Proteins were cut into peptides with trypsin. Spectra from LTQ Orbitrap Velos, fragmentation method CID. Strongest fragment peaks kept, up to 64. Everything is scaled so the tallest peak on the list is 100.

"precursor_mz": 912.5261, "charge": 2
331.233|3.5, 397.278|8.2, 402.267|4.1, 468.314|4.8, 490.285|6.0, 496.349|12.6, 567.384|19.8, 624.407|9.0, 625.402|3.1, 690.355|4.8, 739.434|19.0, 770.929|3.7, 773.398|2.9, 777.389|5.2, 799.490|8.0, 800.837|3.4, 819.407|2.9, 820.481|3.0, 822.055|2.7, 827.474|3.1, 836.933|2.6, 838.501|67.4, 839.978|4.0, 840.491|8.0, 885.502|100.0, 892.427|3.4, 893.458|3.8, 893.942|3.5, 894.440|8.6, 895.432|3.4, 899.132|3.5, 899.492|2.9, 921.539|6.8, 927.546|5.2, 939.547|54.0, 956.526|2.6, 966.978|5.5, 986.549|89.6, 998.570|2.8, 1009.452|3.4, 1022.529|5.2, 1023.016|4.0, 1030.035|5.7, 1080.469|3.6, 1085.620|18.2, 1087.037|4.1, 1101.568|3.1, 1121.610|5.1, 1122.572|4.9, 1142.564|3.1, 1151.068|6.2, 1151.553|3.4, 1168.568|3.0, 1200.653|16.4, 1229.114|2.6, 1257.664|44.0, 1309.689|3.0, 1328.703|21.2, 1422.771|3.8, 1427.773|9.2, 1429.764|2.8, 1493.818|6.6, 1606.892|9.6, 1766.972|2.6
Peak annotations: 331.23 [y3], 402.27 [y4], 885.50 [y9], 986.55 [y10], 1085.62 [y11], 1200.65 [y12], 1257.66 [y13], 1328.70 [y14], 1427.77 [y15], 770.93 [y16++], 827.47 [y17++], 397.28 [b4], 496.35 [b5], 567.38 [b6], 624.41 [b7], 739.43 [b8], 838.50 [b9], 939.55 [b10], 1309.69 [b14], 1422.77 [b15], 1493.82 [b16], 1606.89 [b17], 921.54 [b10-H2O]
Proposed peptides:
1. AVLIVAGDVTPDSALALAK: almost certain, 99%
Modifications: none
Calculated monoisotopic mass: 1823.0404 Da
Precursor mass error: -1.5 ppm
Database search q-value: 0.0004
Observed mass: 1823.038 Da
Order not fixed by the main ion series: A1-V2, P11-A14, A18-K19